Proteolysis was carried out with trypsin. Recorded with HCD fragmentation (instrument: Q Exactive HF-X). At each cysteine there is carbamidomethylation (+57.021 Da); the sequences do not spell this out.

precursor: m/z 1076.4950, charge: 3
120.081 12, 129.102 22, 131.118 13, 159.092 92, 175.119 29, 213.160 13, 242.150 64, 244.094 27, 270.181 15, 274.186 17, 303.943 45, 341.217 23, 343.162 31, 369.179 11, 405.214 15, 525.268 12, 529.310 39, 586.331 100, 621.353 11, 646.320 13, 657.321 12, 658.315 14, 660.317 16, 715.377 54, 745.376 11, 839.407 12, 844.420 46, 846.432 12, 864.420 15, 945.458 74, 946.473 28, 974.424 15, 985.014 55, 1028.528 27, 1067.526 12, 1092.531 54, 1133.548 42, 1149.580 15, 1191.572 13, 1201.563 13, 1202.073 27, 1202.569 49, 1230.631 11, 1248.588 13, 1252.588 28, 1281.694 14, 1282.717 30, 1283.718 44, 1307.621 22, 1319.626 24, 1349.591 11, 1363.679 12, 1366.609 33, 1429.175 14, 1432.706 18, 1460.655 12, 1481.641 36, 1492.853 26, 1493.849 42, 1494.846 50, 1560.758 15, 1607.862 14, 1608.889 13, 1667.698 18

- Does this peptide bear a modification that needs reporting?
  No modification to report.

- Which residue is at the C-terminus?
  R = arginine.

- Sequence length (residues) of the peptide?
  Length: 28 residues.

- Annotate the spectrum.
  y1 175.119 | y2 274.186 | y5 529.310 | y6 586.331 | y7 715.377 | y8 844.420 | y9 945.458 | y10 1092.531 | y12 1366.609 | y13 1481.641 | y14 1667.698 | b2 242.150 | b3 341.217 | b7 846.432 | b10 1133.548 | b11 1319.626 | b11^2 660.317 | b12 1432.706 | b13^2 745.376 | b14 1560.758 | y12-17 1349.591 | imm(F) 120.081 | imm(W) 159.092

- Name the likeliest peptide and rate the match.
  LQVFDKDTGEWLGAWDNCFTEEGPSAVR
Assignment confidence: 99%

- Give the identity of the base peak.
  The peak at m/z 586.331 is the ion y6, which here means the last 6 residues (GPSAVR), charge 1+.